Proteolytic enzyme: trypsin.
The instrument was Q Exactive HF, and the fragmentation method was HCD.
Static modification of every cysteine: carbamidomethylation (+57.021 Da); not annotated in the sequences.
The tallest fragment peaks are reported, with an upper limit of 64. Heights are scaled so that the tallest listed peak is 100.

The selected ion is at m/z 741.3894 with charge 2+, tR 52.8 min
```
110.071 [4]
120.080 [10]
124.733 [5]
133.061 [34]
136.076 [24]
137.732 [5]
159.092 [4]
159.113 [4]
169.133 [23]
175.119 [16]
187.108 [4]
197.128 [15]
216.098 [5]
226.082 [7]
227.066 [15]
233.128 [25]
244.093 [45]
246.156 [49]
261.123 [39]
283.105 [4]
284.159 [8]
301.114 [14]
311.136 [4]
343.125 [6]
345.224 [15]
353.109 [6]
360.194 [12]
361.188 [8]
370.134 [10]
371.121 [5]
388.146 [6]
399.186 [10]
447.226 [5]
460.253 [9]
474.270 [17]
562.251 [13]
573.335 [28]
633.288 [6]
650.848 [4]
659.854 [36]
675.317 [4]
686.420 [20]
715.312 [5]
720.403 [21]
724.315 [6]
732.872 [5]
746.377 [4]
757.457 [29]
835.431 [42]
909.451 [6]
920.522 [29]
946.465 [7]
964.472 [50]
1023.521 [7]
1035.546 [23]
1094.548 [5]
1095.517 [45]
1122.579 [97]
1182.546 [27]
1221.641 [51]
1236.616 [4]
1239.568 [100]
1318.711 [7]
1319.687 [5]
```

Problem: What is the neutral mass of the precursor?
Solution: 1480.764 Da, i.e. (m/z − 1.00728) × 2.

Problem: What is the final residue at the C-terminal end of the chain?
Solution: It is arginine (R).

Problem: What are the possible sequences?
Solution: YPVSDYALLVDAR
Confidence: near certain
Other possibilities: nothing close

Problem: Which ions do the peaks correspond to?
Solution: 175.12 -> y1 | 246.16 -> y2 | 460.25 -> y4 | 573.34 -> y5 | 686.42 -> y6 | 757.46 -> y7 | 920.52 -> y8 | 1035.55 -> y9 | 1122.58 -> y10 | 1221.64 -> y11 | 1318.71 -> y12 | 659.85 -> y12^2 | 261.12 -> b2 | 360.19 -> b3 | 447.23 -> b4 | 562.25 -> b5 | 1236.62 -> b11 | 650.85 -> y12-H2O^2 | 233.13 -> a2 | 732.87 -> prec-NH3^2 | 159.11 -> int. VS-CO | 169.13 -> int. PV-CO | 187.11 -> int. VS | 197.13 -> int. PV | 284.16 -> int. PVS | 399.19 -> int. PVSD | 633.29 -> int. PVSDYA | 136.08 -> imm(Y)
Likely also present: DQGSMEDFVEGLR [z=2] - 244.09 -> b2 | 301.11 -> b3 | 345.22 -> y3 | 388.15 -> b4 | 474.27 -> y4 | 720.40 -> y6 | 835.43 -> y7 | 964.47 -> y8 | 1095.52 -> y9 | 1182.55 -> y10 | 1239.57 -> y11